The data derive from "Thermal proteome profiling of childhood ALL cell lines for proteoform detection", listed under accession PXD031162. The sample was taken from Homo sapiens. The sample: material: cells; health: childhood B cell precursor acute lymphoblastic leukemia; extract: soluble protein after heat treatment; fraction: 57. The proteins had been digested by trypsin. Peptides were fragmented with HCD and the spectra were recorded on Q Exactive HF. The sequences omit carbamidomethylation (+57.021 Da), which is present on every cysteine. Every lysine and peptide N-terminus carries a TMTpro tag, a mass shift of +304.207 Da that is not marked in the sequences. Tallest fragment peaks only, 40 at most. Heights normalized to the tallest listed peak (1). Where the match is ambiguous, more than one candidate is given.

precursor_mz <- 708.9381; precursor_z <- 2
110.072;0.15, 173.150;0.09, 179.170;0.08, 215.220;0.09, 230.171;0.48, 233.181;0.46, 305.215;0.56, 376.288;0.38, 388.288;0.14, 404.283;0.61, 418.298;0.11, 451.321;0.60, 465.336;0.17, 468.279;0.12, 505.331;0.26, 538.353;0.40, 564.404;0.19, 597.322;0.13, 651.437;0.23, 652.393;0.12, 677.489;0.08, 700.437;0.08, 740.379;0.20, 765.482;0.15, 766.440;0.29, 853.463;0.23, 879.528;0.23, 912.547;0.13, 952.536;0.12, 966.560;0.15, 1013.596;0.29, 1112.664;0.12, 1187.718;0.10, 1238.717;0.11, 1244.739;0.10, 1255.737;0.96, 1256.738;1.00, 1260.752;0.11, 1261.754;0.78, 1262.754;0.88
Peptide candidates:
  VTFNLSK: 99%
Mods: only the fixed ones; Elemental formula: C53[13C]14H111N11[15N]4O17; Matched intensity: 38%; Protein match: DNA/RNA-binding protein KIN17 (KIN, O60870); Location: 203-209; Neutral mass: 1415.862 Da
Fragment annotation: whole tag (305.215) | a1 (376.288) | b1 (404.283) | y1 (451.321) | b2 (505.331) | y2 (538.353) | y3 (651.437) | b3 (652.393) | y4 (765.482) | b4 (766.440) | b5 (879.528) | y5 (912.547) | b6 (966.560) | y6 (1013.596)